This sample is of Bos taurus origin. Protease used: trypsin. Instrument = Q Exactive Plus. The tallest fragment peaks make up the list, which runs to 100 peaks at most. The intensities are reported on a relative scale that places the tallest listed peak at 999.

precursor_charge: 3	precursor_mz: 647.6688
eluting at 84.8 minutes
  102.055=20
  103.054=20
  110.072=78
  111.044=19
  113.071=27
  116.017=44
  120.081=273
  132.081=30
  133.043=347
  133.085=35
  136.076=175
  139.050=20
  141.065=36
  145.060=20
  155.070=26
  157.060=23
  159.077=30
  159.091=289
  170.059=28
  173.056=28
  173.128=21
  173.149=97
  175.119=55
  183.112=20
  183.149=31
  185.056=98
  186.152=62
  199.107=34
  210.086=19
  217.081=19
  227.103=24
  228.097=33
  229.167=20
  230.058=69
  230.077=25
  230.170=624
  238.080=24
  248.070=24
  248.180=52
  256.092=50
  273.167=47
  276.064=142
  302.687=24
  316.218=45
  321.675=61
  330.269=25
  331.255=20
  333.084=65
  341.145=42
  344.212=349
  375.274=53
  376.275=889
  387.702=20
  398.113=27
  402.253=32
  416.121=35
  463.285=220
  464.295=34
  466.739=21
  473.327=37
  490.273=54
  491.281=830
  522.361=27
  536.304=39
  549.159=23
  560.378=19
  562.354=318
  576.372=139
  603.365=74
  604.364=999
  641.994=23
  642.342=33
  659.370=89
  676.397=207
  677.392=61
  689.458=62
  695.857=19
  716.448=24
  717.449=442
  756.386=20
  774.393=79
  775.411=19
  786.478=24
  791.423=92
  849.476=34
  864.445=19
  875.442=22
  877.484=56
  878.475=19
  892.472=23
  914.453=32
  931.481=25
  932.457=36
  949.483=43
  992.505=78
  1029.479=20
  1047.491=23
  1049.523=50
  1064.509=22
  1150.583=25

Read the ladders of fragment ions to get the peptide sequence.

Precursor neutral mass is 1939.985 Da (m/z 647.6688, charge state 3+).

y ladder, starting at 19.018 for water plus a proton, read from the C-terminus:
y1 376.275: +357.257 = K(+229.16)
y2 562.354: +186.079 = W
y3 676.397: +114.043 = N
y4 791.423: +115.026 = D
y5 892.472: +101.049 = T
y7 1064.509: +172.037 = a gap that may be D + G (this step gives no order)
From the last y ion up to MH+: 876.48 = residues left unassigned

b fragments, read from the N-terminus, starting with one proton (1.007):
b1 344.212: +343.205 = N with the terminal +229.16
b2 491.281: +147.069 = F
b3 604.364: +113.083 = L/I
b4 717.449: +113.085 = L/I
b5 877.484: +160.035 = C(+57.02)
b6 992.505: +115.021 = D
b7 1049.523: +57.018 = G
b8 1150.583: +101.060 = T

It matches [TMT6plex]-NFLIC[Carbamidomethyl]DGTDNWK[TMT6plex], which is 1939.987 Da by calculation. The mass differences alone cannot distinguish L from I.

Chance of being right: 99%
Annotated peaks: F immonium = 120.08 | C(cam) immonium = 133.04 | GT-H2O internal = 141.07 | DG-CO internal = 145.06 | GT internal = 159.08 | W immonium = 159.09 | DG internal = 173.06 | TD internal = 217.08 | DN internal = 230.08 | intact tag = 230.17 | C[Carbamidomethyl]D-CO internal = 248.07 | y2-NH3++ = 273.17 | C[Carbamidomethyl]D internal = 276.06 | a1 = 316.22 | C[Carbamidomethyl]DG internal = 333.08 | b1 = 344.21 | y1 = 376.28 | y4-NH3++ = 387.70 | a2 = 463.29 | y6-NH3++ = 466.74 | b2 = 491.28 | y2 = 562.35 | a3 = 576.37 | b3 = 604.36 | parent-NH3+++ = 641.99 | y3-NH3 = 659.37 | y3 = 676.40 | a4 = 689.46 | b4 = 717.45 | y4-NH3 = 774.39 | y4 = 791.42 | y5-NH3 = 875.44 | b5 = 877.48 | y5 = 892.47 | y6-H2O = 931.48 | y6-NH3 = 932.46 | b6 = 992.51 | y7-NH3 = 1047.49 | b7 = 1049.52 | y7 = 1064.51 | b8 = 1150.58